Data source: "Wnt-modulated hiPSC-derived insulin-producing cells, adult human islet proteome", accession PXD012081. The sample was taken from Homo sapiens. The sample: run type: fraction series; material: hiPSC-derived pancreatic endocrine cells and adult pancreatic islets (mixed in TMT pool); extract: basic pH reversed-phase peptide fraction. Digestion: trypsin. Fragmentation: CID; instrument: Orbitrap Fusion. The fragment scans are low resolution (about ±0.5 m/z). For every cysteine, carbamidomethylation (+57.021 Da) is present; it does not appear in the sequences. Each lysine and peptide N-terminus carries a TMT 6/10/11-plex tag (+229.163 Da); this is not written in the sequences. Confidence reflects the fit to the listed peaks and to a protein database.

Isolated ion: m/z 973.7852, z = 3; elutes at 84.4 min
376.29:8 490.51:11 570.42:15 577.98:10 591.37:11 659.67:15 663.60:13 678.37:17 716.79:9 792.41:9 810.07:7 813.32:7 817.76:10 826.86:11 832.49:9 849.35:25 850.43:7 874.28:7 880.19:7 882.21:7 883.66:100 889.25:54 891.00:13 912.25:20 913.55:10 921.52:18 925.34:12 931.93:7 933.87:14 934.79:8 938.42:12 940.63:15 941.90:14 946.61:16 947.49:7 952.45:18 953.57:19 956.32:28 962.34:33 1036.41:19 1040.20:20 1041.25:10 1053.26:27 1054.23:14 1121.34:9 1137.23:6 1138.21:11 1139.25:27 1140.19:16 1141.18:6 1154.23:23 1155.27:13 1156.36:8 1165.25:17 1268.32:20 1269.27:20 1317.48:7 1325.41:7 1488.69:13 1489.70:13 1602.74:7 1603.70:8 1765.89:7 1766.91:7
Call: FM(ox)CEVQVEGYNYTGM(ox)GNSTNK - 99%
Modifications: oxidation on M2 and oxidation on M15; Chemical formula: C118[13C]8H193N29[15N]2O42S3; Precursor mass error: +1.6 ppm; Share of listed intensity explained: 55%; Bonds covered: 14 of 20; Protein match: ATP-dependent RNA helicase A (DHX9, Q08211); Location: 34-54; Species: Homo sapiens
Assignments:
y3 591.37
y4 678.37
y6 849.35
y8 1053.26
y9 1154.23
y10 1317.48
y10²⁺ 659.67
y11²⁺ 716.79
y14²⁺ 891.00
y15²⁺ 940.63
b4 813.32
b5 912.25
b6 1040.20
b7 1139.25
b8 1268.32
b9 1325.41
b12²⁺ 883.66
b13²⁺ 933.87
b14²⁺ 962.34
b18²⁺ 1165.25
y9-NH3 1137.23
b12-H2O²⁺ 874.28
b17²⁺ or b7-H2O 1121.34
y6 iso1 850.43
b6 iso1 1041.25
y8 iso1 1054.23
b7 iso1 1140.19
y9 iso1 1155.27
b8 iso1 1269.27